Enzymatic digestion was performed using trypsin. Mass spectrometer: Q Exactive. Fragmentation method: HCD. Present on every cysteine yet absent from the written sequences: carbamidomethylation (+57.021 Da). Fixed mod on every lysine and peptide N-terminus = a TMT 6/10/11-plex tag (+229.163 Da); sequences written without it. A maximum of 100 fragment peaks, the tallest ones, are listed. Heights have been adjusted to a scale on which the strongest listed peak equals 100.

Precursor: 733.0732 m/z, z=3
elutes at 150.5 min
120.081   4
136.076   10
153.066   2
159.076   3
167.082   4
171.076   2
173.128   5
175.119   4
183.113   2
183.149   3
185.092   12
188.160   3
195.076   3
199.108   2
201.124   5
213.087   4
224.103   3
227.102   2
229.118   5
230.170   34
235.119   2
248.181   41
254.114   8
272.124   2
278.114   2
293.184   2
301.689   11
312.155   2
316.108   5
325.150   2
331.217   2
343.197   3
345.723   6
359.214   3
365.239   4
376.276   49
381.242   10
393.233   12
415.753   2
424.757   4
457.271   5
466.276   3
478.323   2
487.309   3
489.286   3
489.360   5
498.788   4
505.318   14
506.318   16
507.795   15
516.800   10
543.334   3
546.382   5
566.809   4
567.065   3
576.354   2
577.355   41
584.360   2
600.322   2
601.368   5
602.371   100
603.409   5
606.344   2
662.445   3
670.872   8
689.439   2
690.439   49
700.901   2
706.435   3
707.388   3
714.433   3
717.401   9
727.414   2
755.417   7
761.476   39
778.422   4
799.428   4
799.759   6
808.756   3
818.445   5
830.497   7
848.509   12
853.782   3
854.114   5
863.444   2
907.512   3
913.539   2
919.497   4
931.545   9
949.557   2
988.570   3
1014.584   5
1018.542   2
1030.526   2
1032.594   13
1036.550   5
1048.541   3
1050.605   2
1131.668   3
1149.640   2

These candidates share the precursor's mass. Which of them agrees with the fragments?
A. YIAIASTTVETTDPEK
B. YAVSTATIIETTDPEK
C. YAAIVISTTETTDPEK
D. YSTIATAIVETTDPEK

YIAIASTTVETTDPEK, candidate A. In terms of matched b and y ions, the counts are 16 for A, 9 for B, 9 for C and 10 for D.

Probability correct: 0.99
Identified fragments:
136.076,immonium Y
159.076,int. AS
173.128,int. TV-CO
183.113,int. TV-H2O
185.092,int. DP-CO
199.108,int. PE-CO
201.124,int. TV
213.087,int. DP
227.102,int. PE
229.118,int. VE
230.170,cleaved tag
301.689,y(3)++
343.197,int. AIAS
365.239,a(1)+
376.276,y(1)+
393.233,b(1)+
478.323,a(2)+
487.309,y(2)-H2O+
505.318,y(2)+
506.318,b(2)+
577.355,b(3)+
584.360,y(3)-H2O+
602.371,y(3)+
662.445,a(4)+
690.439,b(4)+
717.401,y(4)+
761.476,b(5)+
818.445,y(5)+
830.497,b(6)-H2O+
848.509,b(6)+
919.497,y(6)+
931.545,b(7)-H2O+
949.557,b(7)+
1030.526,y(7)-H2O+
1032.594,b(8)-H2O+
1048.541,y(7)+
1050.605,b(8)+
1131.668,b(9)-H2O+